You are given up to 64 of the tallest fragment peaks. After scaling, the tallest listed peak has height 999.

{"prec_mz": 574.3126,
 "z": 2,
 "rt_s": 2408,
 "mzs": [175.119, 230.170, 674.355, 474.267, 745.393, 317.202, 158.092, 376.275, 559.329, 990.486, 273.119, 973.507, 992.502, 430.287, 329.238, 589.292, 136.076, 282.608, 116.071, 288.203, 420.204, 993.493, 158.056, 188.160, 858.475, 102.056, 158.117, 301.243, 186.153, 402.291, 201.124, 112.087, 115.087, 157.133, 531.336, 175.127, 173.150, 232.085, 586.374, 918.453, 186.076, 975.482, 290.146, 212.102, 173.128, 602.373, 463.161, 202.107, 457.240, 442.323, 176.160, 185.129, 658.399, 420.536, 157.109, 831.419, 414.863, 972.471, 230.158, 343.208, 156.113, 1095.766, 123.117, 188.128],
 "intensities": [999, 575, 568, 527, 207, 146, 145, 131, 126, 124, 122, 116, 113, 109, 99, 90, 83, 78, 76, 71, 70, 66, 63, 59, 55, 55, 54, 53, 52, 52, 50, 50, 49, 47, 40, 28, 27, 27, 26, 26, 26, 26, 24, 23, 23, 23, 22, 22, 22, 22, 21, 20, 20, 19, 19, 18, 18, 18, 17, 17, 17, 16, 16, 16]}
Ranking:
  (tmt)-SLEDALN(deam)R (99%)
Calculated monoisotopic mass: 1146.6084 Da | Intensity explained: 70% | Bonds covered: 7 of 7 | Protein: MICOS complex subunit Mic60 (Immt, Q8CAQ8) | Taxon: Mus musculus | Observed mass: 1146.611 Da | Residues the ladder does not order: none
Explained peaks:
175.12  y1
290.15  y2
474.27  y4
589.29  y5
831.42  y7
317.20  b1
430.29  b2
559.33  b3
674.36  b4
745.39  b5
858.48  b6
973.51  b7
157.11  y1-H2O
158.09  y1-NH3
273.12  y2-NH3
457.24  y4-NH3
402.29  a2
531.34  a3
157.13  AL-CO internal
185.13  AL internal
102.06  imm(E)
112.09  imm(R-NH3)
230.17  tag ion

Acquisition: Source species: Mus musculus. The sample: strain: C57BL/6 background; material: tibialis anterior muscle; health: mixed: healthy and Duchenne muscular dystrophy models; time: 16 weeks of age; multiplexed genotypes: wild type, mdx, mdx52 (3 mice each); fraction: IEF fraction 16. Proteolytic enzyme: trypsin. Fragmentation: HCD; instrument: Q Exactive.